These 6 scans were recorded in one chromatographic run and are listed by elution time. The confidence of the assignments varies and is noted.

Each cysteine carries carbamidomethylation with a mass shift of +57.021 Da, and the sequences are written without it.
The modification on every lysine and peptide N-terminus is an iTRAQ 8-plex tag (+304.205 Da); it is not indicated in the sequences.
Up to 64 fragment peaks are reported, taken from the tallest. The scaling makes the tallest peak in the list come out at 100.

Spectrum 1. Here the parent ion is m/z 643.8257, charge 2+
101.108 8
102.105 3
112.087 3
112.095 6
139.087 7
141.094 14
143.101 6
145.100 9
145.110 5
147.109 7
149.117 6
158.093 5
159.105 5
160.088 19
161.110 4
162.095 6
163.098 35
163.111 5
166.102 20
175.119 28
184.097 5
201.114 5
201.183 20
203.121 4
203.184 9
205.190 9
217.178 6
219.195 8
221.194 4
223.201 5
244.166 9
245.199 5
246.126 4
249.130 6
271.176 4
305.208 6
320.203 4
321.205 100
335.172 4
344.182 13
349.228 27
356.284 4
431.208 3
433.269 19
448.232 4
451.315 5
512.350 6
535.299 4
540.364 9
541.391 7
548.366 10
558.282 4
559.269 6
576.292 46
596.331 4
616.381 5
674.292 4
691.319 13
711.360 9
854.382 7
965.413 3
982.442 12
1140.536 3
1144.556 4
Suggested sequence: QYN[Deamidated]QCLR
Estimated probability: 0.99
PTMs: deamidation on N3
Molecular formula: C47[13C]7H87N16[15N]O17S
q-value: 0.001
Order not shown by the fragments: C5-L6
Peaks accounted for:
101.108 8 ?
102.105 3 ?
112.087 3 R-NH3 immonium
112.095 6 ?
139.087 7 ?
141.094 14 ?
143.101 6 ?
145.100 9 ?
145.110 5 ?
147.109 7 ?
149.117 6 ?
158.093 5 y1-NH3
159.105 5 ?
160.088 19 ?
161.110 4 ?
162.095 6 ?
163.098 35 ?
163.111 5 ?
166.102 20 ?
175.119 28 y1
184.097 5 ?
201.114 5 ?
201.183 20 ?
203.121 4 ?
203.184 9 ?
205.190 9 ?
217.178 6 ?
219.195 8 ?
221.194 4 ?
223.201 5 ?
244.166 9 ?
245.199 5 ?
246.126 4 ?
249.130 6 ?
271.176 4 y2-NH3
305.208 6 ?
320.203 4 ?
321.205 100 ?
335.172 4 ?
344.182 13 ?
349.228 27 ?
356.284 4 ?
431.208 3 y3-NH3
433.269 19 b1
448.232 4 y3
451.315 5 ?
512.350 6 ?
535.299 4 ?
540.364 9 ?
541.391 7 ?
548.366 10 ?
558.282 4 y4-H2O
559.269 6 y4-NH3
576.292 46 y4
596.331 4 b2
616.381 5 ?
674.292 4 y5-NH3
691.319 13 y5
711.360 9 b3
854.382 7 y6
965.413 3 ?
982.442 12 ?
1140.536 3 ?
1144.556 4 ?

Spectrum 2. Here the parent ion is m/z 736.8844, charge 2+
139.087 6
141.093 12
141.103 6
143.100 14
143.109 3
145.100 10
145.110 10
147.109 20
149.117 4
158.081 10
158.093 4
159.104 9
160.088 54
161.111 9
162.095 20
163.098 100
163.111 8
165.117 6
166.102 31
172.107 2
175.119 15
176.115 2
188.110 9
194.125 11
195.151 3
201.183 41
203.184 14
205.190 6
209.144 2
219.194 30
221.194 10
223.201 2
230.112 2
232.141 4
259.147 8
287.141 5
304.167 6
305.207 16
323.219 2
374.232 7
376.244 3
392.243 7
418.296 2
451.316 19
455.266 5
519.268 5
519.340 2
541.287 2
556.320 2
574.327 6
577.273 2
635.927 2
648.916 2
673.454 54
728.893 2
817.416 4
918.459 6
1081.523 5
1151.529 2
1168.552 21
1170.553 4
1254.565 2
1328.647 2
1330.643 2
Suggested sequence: SYTNQ[Deamidated]TQIGR
Estimated probability: 0.80
Next best: SYTN[Deamidated]QTQIGR 0.10
Peaks accounted for for the leading candidate:
139.087 6 ?
141.093 12 ?
141.103 6 ?
143.100 14 ?
143.109 3 ?
145.100 10 ?
145.110 10 ?
147.109 20 ?
149.117 4 ?
158.081 10 ?
158.093 4 y1-NH3
159.104 9 ?
160.088 54 ?
161.111 9 ?
162.095 20 ?
163.098 100 ?
163.111 8 ?
165.117 6 ?
166.102 31 ?
172.107 2 ?
175.119 15 y1
176.115 2 ?
188.110 9 ?
194.125 11 ?
195.151 3 ?
201.183 41 ?
203.184 14 ?
205.190 6 ?
209.144 2 ?
219.194 30 ?
221.194 10 ?
223.201 2 ?
230.112 2 ?
232.141 4 y2
259.147 8 ?
287.141 5 ?
304.167 6 ?
305.207 16 ?
323.219 2 ?
374.232 7 ?
376.244 3 ?
392.243 7 b1
418.296 2 ?
451.316 19 ?
455.266 5 ?
519.268 5 ?
519.340 2 ?
541.287 2 ?
556.320 2 y5-H2O
574.327 6 y5
577.273 2 ?
635.927 2 ?
648.916 2 ?
673.454 54 ?
728.893 2 ?
817.416 4 y7
918.459 6 y8
1081.523 5 y9
1151.529 2 ?
1168.552 21 ?
1170.553 4 ?
1254.565 2 ?
1328.647 2 ?
1330.643 2 ?

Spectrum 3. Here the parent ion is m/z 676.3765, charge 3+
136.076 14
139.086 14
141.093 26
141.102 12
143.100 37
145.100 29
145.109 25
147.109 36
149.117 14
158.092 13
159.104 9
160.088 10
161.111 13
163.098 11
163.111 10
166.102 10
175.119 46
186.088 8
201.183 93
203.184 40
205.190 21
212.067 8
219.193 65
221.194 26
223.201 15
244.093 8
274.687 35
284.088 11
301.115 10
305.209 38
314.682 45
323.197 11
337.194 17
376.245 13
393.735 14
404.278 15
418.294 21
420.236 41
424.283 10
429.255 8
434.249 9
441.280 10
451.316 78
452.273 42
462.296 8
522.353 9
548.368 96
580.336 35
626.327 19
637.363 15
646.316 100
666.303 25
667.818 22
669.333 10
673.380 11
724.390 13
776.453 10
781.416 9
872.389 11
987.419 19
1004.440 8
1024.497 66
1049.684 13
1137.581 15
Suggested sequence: FQGSGQDLLNNPK picked at isotope +1
Estimated probability: 0.98
PTMs: only the fixed ones
Molecular formula: C75[13C]14H144N24[15N]2O27
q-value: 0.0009
Order not shown by the fragments: F1-Q2, Q6-D7
Peaks accounted for:
136.076 14 ?
139.086 14 ?
141.093 26 ?
141.102 12 ?
143.100 37 ?
145.100 29 ?
145.109 25 ?
147.109 36 ?
149.117 14 ?
158.092 13 ?
159.104 9 ?
160.088 10 ?
161.111 13 ?
163.098 11 ?
163.111 10 ?
166.102 10 ?
175.119 46 ?
186.088 8 ?
201.183 93 ?
203.184 40 ?
205.190 21 ?
212.067 8 ?
219.193 65 ?
221.194 26 ?
223.201 15 ?
244.093 8 ?
274.687 35 y2++
284.088 11 ?
301.115 10 int(GQD)
305.209 38 whole tag
314.682 45 ?
323.197 11 y3-NH3++
337.194 17 ?
376.245 13 ?
393.735 14 ?
404.278 15 ?
418.294 21 ?
420.236 41 ?
424.283 10 a1
429.255 8 ?
434.249 9 ?
441.280 10 ?
451.316 78 y1
452.273 42 ?
462.296 8 ?
522.353 9 ?
548.368 96 y2
580.336 35 b2
626.327 19 ?
637.363 15 b3
646.316 100 ?
666.303 25 ?
667.818 22 ?
669.333 10 ?
673.380 11 ?
724.390 13 b4
776.453 10 y4
781.416 9 b5
872.389 11 ?
987.419 19 ?
1004.440 8 ?
1024.497 66 b7
1049.684 13 ?
1137.581 15 b8

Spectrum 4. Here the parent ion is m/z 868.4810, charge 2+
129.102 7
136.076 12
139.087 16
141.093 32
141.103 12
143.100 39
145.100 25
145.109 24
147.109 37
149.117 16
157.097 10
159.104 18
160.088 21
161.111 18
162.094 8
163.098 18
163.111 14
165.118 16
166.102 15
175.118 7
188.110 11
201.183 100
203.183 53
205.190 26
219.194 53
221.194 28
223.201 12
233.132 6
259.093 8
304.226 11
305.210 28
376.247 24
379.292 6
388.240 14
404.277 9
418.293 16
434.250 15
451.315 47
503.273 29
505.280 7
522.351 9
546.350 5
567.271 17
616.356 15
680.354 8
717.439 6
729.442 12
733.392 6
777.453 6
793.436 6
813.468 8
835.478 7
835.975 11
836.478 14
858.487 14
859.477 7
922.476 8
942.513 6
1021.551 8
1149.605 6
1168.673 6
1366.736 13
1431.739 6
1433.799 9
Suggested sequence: M[Oxidation]DLLEYQAK picked at isotope +1
Estimated probability: 0.80
Peaks accounted for:
129.102 7 ?
136.076 12 Y immonium
139.087 16 ?
141.093 32 ?
141.103 12 ?
143.100 39 ?
145.100 25 ?
145.109 24 ?
147.109 37 ?
149.117 16 ?
157.097 10 ?
159.104 18 ?
160.088 21 ?
161.111 18 ?
162.094 8 ?
163.098 18 ?
163.111 14 ?
165.118 16 ?
166.102 15 ?
175.118 7 ?
188.110 11 ?
201.183 100 ?
203.183 53 ?
205.190 26 ?
219.194 53 ?
221.194 28 ?
223.201 12 ?
233.132 6 ?
259.093 8 ?
304.226 11 ?
305.210 28 whole tag
376.247 24 ?
379.292 6 ?
388.240 14 ?
404.277 9 ?
418.293 16 ?
434.250 15 ?
451.315 47 y1
503.273 29 b2-CH4SO
505.280 7 ?
522.351 9 y2
546.350 5 ?
567.271 17 b2
616.356 15 b3-CH4SO
680.354 8 b3
717.439 6 ?
729.442 12 b4-CH4SO
733.392 6 ?
777.453 6 ?
793.436 6 b4
813.468 8 y4
835.478 7 ?
835.975 11 p-CH4SO++
836.478 14 p-CH4SO++ M+1
858.487 14 ?
859.477 7 ?
922.476 8 b5
942.513 6 y5
1021.551 8 ?
1149.605 6 b7-CH4SO
1168.673 6 y7
1366.736 13 ?
1431.739 6 ?
1433.799 9 ?

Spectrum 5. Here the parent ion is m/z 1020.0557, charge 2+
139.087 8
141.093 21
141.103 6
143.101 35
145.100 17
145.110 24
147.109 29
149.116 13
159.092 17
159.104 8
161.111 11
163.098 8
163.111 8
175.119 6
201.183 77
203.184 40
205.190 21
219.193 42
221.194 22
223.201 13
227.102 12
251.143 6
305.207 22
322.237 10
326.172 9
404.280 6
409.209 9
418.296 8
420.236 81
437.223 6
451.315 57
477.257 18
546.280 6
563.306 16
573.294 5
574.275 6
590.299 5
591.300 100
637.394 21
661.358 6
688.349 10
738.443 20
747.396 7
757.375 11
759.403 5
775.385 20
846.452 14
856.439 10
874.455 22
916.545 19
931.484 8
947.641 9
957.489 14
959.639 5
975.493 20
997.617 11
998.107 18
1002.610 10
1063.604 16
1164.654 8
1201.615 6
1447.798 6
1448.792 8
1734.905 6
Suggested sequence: DGNPSVTPEVTWK picked at isotope +1
Estimated probability: 0.99
PTMs: only the fixed ones
Molecular formula: C77[13C]14H144N22[15N]2O28
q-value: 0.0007
Order not shown by the fragments: P8-V10
Peaks accounted for:
139.087 8 ?
141.093 21 ?
141.103 6 ?
143.101 35 ?
145.100 17 ?
145.110 24 ?
147.109 29 ?
149.116 13 ?
159.092 17 W immonium
159.104 8 ?
161.111 11 ?
163.098 8 ?
163.111 8 ?
175.119 6 ?
201.183 77 ?
203.184 40 ?
205.190 21 ?
219.193 42 ?
221.194 22 ?
223.201 13 ?
227.102 12 int(PE)
251.143 6 ?
305.207 22 ?
322.237 10 ?
326.172 9 int(PEV)
404.280 6 ?
409.209 9 ?
418.296 8 ?
420.236 81 b1
437.223 6 ?
451.315 57 y1
477.257 18 b2
546.280 6 ?
563.306 16 a3
573.294 5 b3-H2O
574.275 6 b3-NH3
590.299 5 ?
591.300 100 b3
637.394 21 y2
661.358 6 ?
688.349 10 b4
738.443 20 y3
747.396 7 ?
757.375 11 b5-H2O
759.403 5 ?
775.385 20 b5
846.452 14 a6
856.439 10 b6-H2O
874.455 22 b6
916.545 19 ?
931.484 8 ?
947.641 9 ?
957.489 14 b7-H2O
959.639 5 ?
975.493 20 b7
997.617 11 ?
998.107 18 ?
1002.610 10 ?
1063.604 16 y6
1164.654 8 y7
1201.615 6 ?
1447.798 6 y10
1448.792 8 y10 M+1
1734.905 6 ?

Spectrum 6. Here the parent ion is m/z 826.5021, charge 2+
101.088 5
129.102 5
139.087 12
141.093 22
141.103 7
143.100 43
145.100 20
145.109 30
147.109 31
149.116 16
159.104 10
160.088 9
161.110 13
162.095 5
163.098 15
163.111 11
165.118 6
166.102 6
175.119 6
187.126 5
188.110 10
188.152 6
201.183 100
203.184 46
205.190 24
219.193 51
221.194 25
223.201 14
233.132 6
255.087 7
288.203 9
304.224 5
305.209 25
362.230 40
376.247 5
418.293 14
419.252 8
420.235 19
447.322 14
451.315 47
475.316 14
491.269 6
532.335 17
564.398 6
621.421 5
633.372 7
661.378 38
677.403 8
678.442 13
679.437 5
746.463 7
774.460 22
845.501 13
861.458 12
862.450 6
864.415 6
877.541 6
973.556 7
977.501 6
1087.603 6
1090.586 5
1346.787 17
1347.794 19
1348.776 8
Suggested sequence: GLGEIAQGGLK picked at isotope +1
Estimated probability: 0.99
PTMs: only the fixed ones
Molecular formula: C59[13C]14H127N19[15N]2O21
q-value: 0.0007
Order not shown by the fragments: none
Peaks accounted for:
101.088 5 ?
129.102 5 ?
139.087 12 ?
141.093 22 ?
141.103 7 ?
143.100 43 ?
145.100 20 ?
145.109 30 ?
147.109 31 ?
149.116 16 ?
159.104 10 ?
160.088 9 ?
161.110 13 ?
162.095 5 ?
163.098 15 ?
163.111 11 ?
165.118 6 ?
166.102 6 ?
175.119 6 ?
187.126 5 ?
188.110 10 ?
188.152 6 ?
201.183 100 ?
203.184 46 ?
205.190 24 ?
219.193 51 ?
221.194 25 ?
223.201 14 ?
233.132 6 ?
255.087 7 ?
288.203 9 ?
304.224 5 ?
305.209 25 whole tag
362.230 40 b1
376.247 5 ?
418.293 14 ?
419.252 8 ?
420.235 19 ?
447.322 14 a2
451.315 47 y1
475.316 14 b2
491.269 6 ?
532.335 17 b3
564.398 6 y2
621.421 5 y3
633.372 7 ?
661.378 38 b4
677.403 8 ?
678.442 13 y4
679.437 5 ?
746.463 7 a5
774.460 22 b5
845.501 13 b6
861.458 12 ?
862.450 6 ?
864.415 6 ?
877.541 6 y6
973.556 7 b7
977.501 6 ?
1087.603 6 b9
1090.586 5 ?
1346.787 17 ?
1347.794 19 ?
1348.776 8 ?

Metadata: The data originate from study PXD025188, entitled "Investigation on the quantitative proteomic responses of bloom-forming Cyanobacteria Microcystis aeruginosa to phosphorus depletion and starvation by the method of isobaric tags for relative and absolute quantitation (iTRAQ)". The biological source of the sample is Microcystis aeruginosa. The study asks how phosphorus limitation changes the proteome of the bloom-forming cyanobacterium Microcystis aeruginosa FACHB-905 and its microcystin production. Cultures were grown for 7 days at 5.4, 0.054 or 0 mg/L phosphorus, and biological replicates were combined in one 8-plex iTRAQ experiment. The runs are the 15 SCX fractions of that single labelled mixture. Recorded for this sample: strain: FACHB-905; material: cells; medium: BG-11 with varied phosphorus; time: 7 days; mixed conditions: phosphorus 5.4 mg/L (2 replicates), 0.054 mg/L (3 replicates), 0 mg/L (3 replicates); fraction: SCX fraction 6. Cleavage enzyme: trypsin. Run on Q Exactive HF, fragmented with HCD.